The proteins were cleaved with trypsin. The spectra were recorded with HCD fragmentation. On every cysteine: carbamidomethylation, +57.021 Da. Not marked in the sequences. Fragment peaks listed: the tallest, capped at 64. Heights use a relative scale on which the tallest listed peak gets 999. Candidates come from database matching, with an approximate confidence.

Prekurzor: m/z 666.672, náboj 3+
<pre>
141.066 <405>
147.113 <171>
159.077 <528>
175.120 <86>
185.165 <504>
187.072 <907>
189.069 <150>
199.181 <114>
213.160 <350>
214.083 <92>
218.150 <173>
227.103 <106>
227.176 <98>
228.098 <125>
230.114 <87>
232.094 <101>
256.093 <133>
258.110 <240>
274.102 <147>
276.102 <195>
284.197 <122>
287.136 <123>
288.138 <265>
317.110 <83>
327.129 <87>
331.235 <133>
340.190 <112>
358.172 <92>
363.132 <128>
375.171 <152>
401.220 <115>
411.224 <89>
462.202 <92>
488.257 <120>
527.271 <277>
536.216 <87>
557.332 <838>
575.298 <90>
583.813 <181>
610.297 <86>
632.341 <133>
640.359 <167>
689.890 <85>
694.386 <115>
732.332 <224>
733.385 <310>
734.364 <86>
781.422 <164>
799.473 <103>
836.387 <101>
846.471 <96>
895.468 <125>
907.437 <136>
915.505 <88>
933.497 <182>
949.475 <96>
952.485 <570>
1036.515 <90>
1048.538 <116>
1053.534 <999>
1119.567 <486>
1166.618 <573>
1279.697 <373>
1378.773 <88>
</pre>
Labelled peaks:
1053.534: y10
187.072: b2
557.332: y5
1166.618: y11
952.485: y9
159.077: a2
185.165: internal-VL-CO
1279.697: y12
213.160: internal-VL
527.271: y10²⁺
288.138: internal-GMV
258.110: b3
276.102: internal-SGM
583.813: y11²⁺
218.150: y2
147.113: y1
640.359: y12²⁺
781.422: y7
375.171: internal-SGMV
189.069: internal-GM
274.102: internal-DAS
331.235: y3
256.093: internal-DAS-H2O
363.132: internal-SSGM
895.468: y8
401.220: internal-GMVL
694.386: y6
199.181: internal-LL-CO
340.190: internal-PEL
227.103: internal-PE
232.094: internal-SSG
227.176: internal-LL
214.083: internal-SSG-H2O
1036.515: y10-NH3
575.298: y11-NH3²⁺
411.224: internal-PELA
1378.773: y13
327.129: b4-H2O
230.114: a3
689.890: y13²⁺
Suggested sequence: ADASSGMVLLTGNSHPELAK
Chance of being right: 99%
Formula: C84H140N24O30S
Bond coverage: 14 of 19
Neutral mass: 1996.994 Da
Order not shown by the fragments: A1-D2, S4-M7, P16-E17